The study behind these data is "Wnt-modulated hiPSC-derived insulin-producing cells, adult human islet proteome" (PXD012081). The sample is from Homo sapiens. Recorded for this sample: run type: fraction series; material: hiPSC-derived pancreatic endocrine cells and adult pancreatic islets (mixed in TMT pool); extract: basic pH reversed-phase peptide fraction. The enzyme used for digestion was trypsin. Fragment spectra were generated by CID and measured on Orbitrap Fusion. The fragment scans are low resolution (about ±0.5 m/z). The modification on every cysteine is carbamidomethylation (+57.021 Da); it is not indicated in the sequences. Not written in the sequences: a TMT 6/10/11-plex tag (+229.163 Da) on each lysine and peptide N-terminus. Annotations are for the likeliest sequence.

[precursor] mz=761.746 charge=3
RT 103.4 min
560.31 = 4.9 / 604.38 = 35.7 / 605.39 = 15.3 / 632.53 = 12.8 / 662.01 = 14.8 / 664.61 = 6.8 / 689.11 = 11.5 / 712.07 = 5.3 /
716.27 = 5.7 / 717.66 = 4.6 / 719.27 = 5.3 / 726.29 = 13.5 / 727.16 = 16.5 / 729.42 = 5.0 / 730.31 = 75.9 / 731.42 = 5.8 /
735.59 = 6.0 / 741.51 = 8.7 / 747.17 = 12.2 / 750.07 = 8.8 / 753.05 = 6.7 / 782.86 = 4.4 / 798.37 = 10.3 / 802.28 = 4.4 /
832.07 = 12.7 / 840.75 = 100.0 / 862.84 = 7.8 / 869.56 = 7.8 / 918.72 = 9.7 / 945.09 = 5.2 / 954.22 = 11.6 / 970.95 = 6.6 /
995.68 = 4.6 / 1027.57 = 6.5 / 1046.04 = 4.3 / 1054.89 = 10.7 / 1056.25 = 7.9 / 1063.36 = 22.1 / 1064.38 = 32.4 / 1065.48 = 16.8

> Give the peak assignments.
604.38 -> y(6)+, 719.27 -> y(7)+ +D, 741.51 -> y(11)++, 798.37 -> y(12)++ +L, 560.31 -> b(3)+ +NSE, 689.11 -> b(4)+ +E, 802.28 -> b(5)+ +L, 662.01 -> b(7)++ +YK, 726.29 -> b(8)++ +E, 782.86 -> b(9)++ +I, 840.75 -> b(10)++ +D, 918.72 -> b(12)++ +GV, 954.22 -> b(13)++ +A, 1054.89 -> b(15)++ +TT, 605.39 -> y(6)+ M+1

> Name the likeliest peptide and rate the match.
NSEELYKEIDGVATTR
Probability correct: 99%

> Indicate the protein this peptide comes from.
Receptor-type tyrosine-protein phosphatase delta (PTPRD, P23468), residues 362 to 377.